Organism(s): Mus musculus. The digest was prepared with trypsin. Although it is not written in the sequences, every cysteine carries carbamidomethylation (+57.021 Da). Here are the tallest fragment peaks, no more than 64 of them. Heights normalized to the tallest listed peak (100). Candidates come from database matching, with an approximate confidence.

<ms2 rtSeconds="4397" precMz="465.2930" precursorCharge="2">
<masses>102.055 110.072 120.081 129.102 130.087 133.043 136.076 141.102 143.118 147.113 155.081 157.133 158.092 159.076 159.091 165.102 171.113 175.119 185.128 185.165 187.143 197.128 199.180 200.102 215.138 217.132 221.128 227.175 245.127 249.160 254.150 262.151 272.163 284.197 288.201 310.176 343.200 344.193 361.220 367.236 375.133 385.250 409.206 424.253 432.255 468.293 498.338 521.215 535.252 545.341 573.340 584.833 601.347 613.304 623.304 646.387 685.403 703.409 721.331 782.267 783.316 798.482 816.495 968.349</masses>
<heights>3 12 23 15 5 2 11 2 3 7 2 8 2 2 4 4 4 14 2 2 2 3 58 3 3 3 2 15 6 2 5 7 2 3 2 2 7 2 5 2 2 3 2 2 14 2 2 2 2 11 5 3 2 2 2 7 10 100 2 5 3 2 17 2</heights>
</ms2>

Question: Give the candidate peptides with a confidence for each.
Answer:
1) LLGTLAVSR (confident)

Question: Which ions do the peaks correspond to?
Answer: 143.118: LG-CO internal, 157.133: LA-CO internal, 158.092: y1-NH3, 159.076: GT internal, 171.113: LG internal, 175.119: y1, 185.128: LA internal, 187.143: TL-CO internal, 197.128: TL-H2O internal, 199.180: a2, 215.138: TL internal, 227.175: b2, 245.127: y2-NH3, 254.150: LGT-H2O internal, 262.151: y2, 272.163: LGT internal, 284.197: b3, 343.200: y7-H2O++, 344.193: y3-NH3, 361.220: y3, 367.236: b4-H2O, 432.255: y4, 545.341: y5, 646.387: y6, 685.403: y7-H2O, 703.409: y7, 798.482: y8-H2O, 816.495: y8

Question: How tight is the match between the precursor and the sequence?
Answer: Error +0.9 ppm vs. calculated m/z 465.2926.

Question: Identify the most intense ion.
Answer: Ion: y7. m/z: 703.409. Corresponds to the last 7 residues (GTLAVSR), charge 1+.